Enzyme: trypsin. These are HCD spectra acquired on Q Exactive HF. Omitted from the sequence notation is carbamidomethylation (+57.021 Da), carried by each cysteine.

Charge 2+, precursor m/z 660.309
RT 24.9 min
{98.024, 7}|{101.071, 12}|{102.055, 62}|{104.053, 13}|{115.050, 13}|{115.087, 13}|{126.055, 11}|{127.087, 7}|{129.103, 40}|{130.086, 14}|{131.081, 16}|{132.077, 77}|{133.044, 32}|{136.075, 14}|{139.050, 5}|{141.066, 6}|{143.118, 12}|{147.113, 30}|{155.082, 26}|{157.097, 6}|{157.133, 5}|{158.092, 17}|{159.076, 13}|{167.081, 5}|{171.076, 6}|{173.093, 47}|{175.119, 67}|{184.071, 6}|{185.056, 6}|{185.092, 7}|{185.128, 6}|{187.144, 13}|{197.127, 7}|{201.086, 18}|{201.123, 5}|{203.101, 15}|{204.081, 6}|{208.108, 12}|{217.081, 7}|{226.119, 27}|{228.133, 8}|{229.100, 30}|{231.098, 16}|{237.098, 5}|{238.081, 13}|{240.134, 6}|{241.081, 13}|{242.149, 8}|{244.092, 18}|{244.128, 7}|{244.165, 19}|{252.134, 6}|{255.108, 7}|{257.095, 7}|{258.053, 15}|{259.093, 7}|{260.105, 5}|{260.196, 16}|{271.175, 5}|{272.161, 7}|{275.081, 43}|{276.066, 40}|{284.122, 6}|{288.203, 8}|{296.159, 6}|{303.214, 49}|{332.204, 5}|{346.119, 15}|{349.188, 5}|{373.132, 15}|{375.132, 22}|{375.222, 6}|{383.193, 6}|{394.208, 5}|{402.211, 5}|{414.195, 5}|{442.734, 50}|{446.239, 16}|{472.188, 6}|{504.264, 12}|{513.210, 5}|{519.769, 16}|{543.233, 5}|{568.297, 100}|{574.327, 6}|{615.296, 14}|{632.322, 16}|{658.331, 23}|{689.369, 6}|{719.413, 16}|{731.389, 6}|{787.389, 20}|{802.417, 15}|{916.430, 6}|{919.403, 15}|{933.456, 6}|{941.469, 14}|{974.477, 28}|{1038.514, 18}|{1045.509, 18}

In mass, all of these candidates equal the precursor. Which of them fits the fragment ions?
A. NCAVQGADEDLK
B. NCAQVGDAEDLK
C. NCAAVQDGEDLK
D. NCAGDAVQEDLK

It's D: NCAGDAVQEDLK. Matching b and y ions: 8 for A, 8 for B, 8 for C and 11 for D.

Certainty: 99%
Ions assigned: 102.055: immonium E; 275.081: b2; 129.103: y1-H2O; 133.044: immonium C(cam); 147.113: y1; 974.477: y9; 1045.509: y10; 260.196: y2; 632.322: y5; 802.417: y7; 258.053: b2-NH3; 346.119: b3; 615.296: y5-NH3; 130.086: y1-NH3; 504.264: y4; 101.071: immonium Q; 731.389: y6; 375.222: y3